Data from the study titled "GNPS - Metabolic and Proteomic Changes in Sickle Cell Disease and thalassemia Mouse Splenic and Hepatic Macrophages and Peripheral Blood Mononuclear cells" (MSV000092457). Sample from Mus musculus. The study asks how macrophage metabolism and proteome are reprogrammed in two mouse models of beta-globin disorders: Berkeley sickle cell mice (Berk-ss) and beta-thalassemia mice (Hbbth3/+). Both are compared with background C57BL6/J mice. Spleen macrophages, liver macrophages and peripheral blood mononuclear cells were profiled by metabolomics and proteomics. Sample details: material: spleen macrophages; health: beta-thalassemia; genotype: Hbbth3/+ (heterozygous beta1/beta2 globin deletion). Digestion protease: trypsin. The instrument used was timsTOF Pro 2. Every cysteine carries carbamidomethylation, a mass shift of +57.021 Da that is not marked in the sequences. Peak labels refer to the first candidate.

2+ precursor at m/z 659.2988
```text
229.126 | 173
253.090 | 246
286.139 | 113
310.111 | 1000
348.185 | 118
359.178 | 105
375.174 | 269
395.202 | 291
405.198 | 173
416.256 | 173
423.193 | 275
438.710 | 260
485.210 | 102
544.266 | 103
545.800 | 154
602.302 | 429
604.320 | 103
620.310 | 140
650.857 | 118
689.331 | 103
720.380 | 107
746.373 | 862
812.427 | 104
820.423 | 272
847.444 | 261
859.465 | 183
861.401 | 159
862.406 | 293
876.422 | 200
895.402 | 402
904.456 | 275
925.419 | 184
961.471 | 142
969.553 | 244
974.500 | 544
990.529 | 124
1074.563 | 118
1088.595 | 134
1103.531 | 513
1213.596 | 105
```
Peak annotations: y7 = 895.402, b2 = 253.090, b3 = 310.111, b4 = 423.193, b9 = 925.419, y2-H2O = 375.174, a4 = 395.202
Ranked matches: {"DHGLPGYNAW[+31.9898]R": 0.40, "anything else": 0.60}
Measured neutral mass: 1316.583 Da